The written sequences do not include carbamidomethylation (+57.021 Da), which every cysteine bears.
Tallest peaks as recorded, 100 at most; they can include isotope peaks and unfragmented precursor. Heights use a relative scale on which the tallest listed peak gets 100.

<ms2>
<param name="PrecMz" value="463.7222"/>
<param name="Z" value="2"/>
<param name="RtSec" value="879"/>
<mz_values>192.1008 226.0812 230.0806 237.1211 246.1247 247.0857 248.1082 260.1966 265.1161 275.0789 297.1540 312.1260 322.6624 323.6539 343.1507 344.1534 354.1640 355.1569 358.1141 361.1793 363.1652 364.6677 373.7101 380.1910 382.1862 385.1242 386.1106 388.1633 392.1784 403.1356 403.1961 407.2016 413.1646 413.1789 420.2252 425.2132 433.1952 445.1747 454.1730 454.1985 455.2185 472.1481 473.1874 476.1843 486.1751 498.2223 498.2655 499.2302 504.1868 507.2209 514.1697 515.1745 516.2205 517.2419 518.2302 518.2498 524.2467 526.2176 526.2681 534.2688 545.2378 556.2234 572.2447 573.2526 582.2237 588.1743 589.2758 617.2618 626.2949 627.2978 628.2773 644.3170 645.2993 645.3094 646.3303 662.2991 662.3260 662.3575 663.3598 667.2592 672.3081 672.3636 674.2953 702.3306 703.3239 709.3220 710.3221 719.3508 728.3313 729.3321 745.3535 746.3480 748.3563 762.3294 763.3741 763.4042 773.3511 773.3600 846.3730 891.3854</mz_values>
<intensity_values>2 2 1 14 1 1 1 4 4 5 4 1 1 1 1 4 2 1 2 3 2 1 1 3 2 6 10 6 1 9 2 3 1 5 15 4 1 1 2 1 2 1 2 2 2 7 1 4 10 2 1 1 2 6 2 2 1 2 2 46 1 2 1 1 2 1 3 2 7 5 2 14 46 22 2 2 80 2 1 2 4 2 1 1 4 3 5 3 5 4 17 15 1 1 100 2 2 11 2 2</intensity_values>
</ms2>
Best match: YTQNCIK 98%
Modifications: only the fixed ones
Precursor error: -3.1 ppm
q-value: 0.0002
Taxon: Caulobacter vibrioides
Observed mass: 925.430 Da
Termini: one end was not made by the enzyme
Order not shown by the fragments: I6-K7
Assignments: 763.3741: y6, 662.3260: y5, 645.2993: y5-NH3, 534.2688: y4, 745.3535: y6-H2O, 420.2252: y3, 237.1211: a2, 504.1868: int TQNC, 403.1356: int QNC, 388.1633: int NCI, 517.2419: y4-NH3, 275.0789: int NC, 265.1161: b2, 344.1534: int TQN, 260.1966: y2, 518.2498: y4-NH3 iso1, 507.2209: b4, 516.2205: int QNCI, 403.1961: y3-NH3, 382.1862: y6++, 667.2592: b5, 762.3294: b6-H2O, 247.0857: int NC-CO

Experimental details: Taxonomy: Caulobacter vibrioides NA1000. Sample details: strain: NA1000; medium: PYE. Proteins were proteolysed with trypsin. The experiment used timsTOF Pro as its mass spectrometer.